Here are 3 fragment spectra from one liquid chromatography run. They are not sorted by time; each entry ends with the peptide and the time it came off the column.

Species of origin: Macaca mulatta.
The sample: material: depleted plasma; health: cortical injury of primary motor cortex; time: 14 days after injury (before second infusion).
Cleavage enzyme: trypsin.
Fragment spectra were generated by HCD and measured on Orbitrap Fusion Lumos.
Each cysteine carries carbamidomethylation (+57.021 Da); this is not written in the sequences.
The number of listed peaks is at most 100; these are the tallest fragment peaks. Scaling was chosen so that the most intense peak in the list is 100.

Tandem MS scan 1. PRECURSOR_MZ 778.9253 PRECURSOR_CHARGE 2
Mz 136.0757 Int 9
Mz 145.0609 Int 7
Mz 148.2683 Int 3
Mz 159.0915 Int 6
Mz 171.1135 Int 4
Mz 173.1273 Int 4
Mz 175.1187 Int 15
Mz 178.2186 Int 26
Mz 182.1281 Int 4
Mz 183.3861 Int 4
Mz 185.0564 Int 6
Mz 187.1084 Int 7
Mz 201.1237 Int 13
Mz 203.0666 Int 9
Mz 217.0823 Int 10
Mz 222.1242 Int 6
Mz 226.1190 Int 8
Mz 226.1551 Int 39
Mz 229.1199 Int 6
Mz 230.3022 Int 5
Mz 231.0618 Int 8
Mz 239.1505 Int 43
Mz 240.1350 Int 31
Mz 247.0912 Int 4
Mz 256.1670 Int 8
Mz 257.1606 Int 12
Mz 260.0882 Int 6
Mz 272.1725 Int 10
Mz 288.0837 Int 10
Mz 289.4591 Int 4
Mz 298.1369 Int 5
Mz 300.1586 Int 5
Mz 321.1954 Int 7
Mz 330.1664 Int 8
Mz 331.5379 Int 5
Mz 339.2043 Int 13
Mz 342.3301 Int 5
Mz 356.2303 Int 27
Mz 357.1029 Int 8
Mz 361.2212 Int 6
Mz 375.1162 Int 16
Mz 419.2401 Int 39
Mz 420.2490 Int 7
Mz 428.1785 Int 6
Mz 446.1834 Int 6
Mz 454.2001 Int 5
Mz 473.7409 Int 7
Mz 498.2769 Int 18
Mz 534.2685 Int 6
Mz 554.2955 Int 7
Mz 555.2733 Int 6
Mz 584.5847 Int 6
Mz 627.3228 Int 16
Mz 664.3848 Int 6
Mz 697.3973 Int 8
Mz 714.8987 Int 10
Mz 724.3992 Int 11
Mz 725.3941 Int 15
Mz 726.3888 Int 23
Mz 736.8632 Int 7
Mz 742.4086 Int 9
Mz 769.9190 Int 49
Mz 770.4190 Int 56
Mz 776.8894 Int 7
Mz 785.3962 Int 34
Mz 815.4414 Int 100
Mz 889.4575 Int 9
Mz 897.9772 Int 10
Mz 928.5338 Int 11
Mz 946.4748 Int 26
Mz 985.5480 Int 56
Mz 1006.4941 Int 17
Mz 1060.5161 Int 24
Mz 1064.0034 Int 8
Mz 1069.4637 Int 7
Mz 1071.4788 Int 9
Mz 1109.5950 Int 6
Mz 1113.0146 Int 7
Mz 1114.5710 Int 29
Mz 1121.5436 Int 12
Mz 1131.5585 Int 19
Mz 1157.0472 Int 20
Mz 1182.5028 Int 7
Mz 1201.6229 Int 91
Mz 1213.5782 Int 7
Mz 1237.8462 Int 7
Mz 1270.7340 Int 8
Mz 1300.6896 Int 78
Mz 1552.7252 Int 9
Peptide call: QKVSEGLPALDFPR (confident, 99%)
Fragment assignments: int. GL 171.1135 | y1 175.1187 | int. VS 187.1084 | int. LD-CO 201.1237 | int. SE 217.0823 | int. LD 229.1199 | b2-H2O 239.1505 | b2-NH3 240.1350 | b2 257.1606 | y2 272.1725 | b3-NH3 339.2043 | b3 356.2303 | y3 419.2401 | y4 534.2685 | b5-H2O 554.2955 | b5-NH3 555.2733 | y13 2+ 714.8987 | b7-H2O 724.3992 | b7 742.4086 | parent-H2O 2+ 769.9190 | parent-NH3 2+ 770.4190 | y7 815.4414 | y8 928.5338 | y9 985.5480 | y11 1201.6229 | y12 1300.6896
Recorded at 83.9 min

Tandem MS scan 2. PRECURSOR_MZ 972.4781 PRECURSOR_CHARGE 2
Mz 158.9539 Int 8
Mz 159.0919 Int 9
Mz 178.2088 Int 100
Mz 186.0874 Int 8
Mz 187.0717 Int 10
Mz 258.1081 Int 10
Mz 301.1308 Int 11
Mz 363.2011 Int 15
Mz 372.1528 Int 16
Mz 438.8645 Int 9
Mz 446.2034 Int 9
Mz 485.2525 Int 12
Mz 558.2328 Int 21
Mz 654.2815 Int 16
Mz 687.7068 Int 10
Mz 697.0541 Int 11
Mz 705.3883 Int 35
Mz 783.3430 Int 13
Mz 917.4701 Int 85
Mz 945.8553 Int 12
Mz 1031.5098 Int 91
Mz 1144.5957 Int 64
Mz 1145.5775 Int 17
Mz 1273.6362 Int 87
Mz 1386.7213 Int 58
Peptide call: DAANWLEINPDTGAISTR (confident, 99%)
Fragment assignments: Imm-W 159.0919 | int. AN 186.0874 | b2 187.0717 | b3 258.1081 | int. NW 301.1308 | y3 363.2011 | b4 372.1528 | int. ANWL 485.2525 | b5 558.2328 | b6-NH3 654.2815 | y7 705.3883 | y9 917.4701 | y10 1031.5098 | y11 1144.5957 | y12 1273.6362 | y13 1386.7213
Recorded at 114.7 min

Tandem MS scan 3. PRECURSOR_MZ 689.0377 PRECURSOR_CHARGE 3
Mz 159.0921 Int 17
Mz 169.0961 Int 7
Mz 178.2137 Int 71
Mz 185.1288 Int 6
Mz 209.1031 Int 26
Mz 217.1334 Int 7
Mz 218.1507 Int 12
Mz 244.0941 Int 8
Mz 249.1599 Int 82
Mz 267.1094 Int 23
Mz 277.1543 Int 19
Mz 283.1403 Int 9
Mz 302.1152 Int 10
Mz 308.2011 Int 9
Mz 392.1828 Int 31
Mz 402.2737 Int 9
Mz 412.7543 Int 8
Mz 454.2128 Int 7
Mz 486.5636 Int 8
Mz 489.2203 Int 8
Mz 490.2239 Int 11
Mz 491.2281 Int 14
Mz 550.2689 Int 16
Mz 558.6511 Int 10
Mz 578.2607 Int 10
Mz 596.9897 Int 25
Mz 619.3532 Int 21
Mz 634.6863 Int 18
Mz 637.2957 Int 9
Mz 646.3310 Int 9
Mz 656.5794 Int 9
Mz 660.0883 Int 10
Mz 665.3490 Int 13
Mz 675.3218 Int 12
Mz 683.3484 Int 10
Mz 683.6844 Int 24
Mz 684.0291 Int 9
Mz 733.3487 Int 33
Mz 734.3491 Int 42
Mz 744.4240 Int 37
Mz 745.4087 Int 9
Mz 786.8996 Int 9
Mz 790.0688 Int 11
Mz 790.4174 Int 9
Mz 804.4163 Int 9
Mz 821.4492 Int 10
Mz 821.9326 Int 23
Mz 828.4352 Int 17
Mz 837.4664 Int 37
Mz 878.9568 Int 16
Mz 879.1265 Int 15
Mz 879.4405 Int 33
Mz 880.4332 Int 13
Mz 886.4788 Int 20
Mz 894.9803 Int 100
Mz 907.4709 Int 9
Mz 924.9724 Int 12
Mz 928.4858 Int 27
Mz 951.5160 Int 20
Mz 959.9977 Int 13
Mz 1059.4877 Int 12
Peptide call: YLDWIHGHIRDKEALAK (confident, 99%)
Fragment assignments: Imm-W 159.0921 | y2 218.1507 | a2 249.1599 | b2 277.1543 | b3 392.1828 | y4 402.2737 | a4 550.2689 | b4 578.2607 | y15 3+ 596.9897 | y11 2+ 619.3532 | y16 3+ 634.6863 | b10 2+ 646.3310 | y13 2+ 744.4240 | y14 2+ 837.4664 | y15 2+ 894.9803 | y16 2+ 951.5160 | b16 2+ 959.9977
Recorded at 55.6 min